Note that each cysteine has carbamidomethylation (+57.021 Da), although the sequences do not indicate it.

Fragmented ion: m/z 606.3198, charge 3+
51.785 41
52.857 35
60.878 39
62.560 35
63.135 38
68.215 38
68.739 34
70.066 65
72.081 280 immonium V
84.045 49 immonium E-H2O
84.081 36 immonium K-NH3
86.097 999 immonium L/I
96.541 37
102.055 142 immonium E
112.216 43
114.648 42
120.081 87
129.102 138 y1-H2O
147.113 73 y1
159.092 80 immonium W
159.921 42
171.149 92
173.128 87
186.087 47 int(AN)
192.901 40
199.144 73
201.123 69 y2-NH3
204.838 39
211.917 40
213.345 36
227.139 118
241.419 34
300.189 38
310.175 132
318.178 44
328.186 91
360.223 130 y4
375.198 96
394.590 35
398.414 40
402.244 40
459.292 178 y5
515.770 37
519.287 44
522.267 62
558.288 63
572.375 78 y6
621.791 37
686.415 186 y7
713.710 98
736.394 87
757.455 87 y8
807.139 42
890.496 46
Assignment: GWKETEESLANLVAAAK
ID confidence: 0.90
Modified residues: none | Formula: C80H129N21O27 | Theoretical neutral mass: 1815.9367 Da | Precursor mass error: +0.5 ppm | Intensity explained: 54% | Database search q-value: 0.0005 | Protein match: 5-methyltetrahydropteroyltriglutamate--homocysteine S-methyltransferase (CNAG_01890, J9VXF1) | Protein's organism: Cryptococcus neoformans | Measured neutral mass: 1815.938 Da | Residues the ladder does not order: G1-L9

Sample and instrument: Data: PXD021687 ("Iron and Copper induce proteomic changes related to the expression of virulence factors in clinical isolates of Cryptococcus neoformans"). Taxonomy: Cryptococcus neoformans VNI. Experimental condition: strain: clinical isolate 2807 (VNI); material: cytoplasmic protein extract of yeast cells; medium: minimal medium. The enzyme used for digestion was trypsin. Instrument for these spectra: Q Exactive HF.